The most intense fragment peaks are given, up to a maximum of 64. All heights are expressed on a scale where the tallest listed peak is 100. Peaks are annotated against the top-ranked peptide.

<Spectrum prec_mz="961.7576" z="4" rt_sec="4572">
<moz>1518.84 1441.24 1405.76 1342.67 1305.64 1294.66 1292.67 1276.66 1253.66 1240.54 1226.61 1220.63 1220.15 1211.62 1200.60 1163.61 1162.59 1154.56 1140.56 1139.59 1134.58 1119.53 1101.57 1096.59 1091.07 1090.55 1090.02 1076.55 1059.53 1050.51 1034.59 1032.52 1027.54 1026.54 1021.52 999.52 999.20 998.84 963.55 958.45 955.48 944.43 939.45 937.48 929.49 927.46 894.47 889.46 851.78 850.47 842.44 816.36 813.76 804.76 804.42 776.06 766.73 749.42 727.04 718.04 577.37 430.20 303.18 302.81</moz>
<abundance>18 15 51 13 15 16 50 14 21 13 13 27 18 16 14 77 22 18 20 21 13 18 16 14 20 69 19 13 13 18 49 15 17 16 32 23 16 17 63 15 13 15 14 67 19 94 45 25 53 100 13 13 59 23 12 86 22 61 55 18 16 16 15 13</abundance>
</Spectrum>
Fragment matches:
- b5, 430.20
- y5, 577.37
- b20^3, 727.04
- y7, 749.42
- b21^3, 776.06
- b22^3, 813.76
- y8, 850.47
- b24^3, 894.47
- b25^3, 937.48
- y9, 963.55
- b27^3, 998.84
- b19^2, 1021.52
- b28^3, 1032.52
- y10, 1034.59
- b21-H2O^2, 1154.56
- b32^3, 1162.59
- y11, 1163.61
- b12, 1211.62
- b22^2, 1220.15
- b23^2, 1276.66
- y12, 1292.67
- y13, 1405.76
- b26^2, 1441.24
- y14, 1518.84
Sequences that fit:
1) DGSVAIASKPREVREFNGQHFILEEAITGDFALVK - 0.90
PTMs: none
Chemical formula: C172H271N47O53
Calculated mass: 3842.9955 Da
Error: +1.5 ppm
Taxon: Mus musculus
Measured neutral mass: 3843.001 Da

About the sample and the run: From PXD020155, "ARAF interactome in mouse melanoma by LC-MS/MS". Biological source: Mus musculus. Experimental condition: strain: NRAS-mutated mouse melanoma cells; material: cultured melanoma cells; medium: HAM F-12 with 10% fetal bovine serum; extract: anti-ARAF immunoprecipitation, on-bead tryptic digest. Proteolysis: trypsin. Spectra were recorded on Q Exactive HF-X using HCD fragmentation.